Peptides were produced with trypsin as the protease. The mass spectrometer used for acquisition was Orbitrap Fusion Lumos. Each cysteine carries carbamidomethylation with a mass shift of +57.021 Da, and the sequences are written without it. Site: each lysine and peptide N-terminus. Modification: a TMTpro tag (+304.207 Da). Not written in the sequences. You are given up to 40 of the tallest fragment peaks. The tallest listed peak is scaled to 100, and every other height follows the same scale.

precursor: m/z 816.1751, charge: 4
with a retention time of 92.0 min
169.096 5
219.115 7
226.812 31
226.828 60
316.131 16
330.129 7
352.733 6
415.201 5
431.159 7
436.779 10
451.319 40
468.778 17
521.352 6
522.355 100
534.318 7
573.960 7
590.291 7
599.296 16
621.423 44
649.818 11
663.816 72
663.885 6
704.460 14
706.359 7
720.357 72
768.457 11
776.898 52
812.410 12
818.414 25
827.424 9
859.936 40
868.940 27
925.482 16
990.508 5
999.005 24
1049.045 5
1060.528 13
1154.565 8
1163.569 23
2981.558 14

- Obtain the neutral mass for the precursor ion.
  3260.671 Da, which is the difference m/z − 1.00728 multiplied by 4.

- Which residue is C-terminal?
  K, lysine.

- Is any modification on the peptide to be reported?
  Yes. What should be reported: oxidation on M21.

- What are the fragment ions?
  y1 at 451.319 | y2 at 522.355 | y3 at 621.423 | y4 at 768.457 | y6++ at 468.778 | b3 at 534.318 | b5 at 812.410 | b7 at 1060.528 | b8++ at 599.296 | b9++ at 663.816 | b10++ at 720.357 | b11++ at 776.898 | b12++ at 827.424 | b15++ at 999.005 | b18++ at 1163.569 | y4-CH4SO at 704.460 | y6-CH4SO++ at 436.779 | b8-H2O++ at 590.291 | b12-H2O++ at 818.414 | b13-H2O++ at 868.940 | b14-H2O++ at 925.482 | b18-H2O++ at 1154.565 | internal PA at 169.096 | internal PAM[Oxidation] at 316.131 | internal VDD at 330.129 | internal PAM[Oxidation]V at 415.201 | internal DPAM[Oxidation] at 431.159

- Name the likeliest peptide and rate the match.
  SAAYDFTHELLTTLEVDDPAM[Oxidation]VAK [99%]

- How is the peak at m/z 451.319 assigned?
  Assignment for m/z 451.319: y1, i.e. the last residue (K), charge 1+.

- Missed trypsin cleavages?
  Count: 0.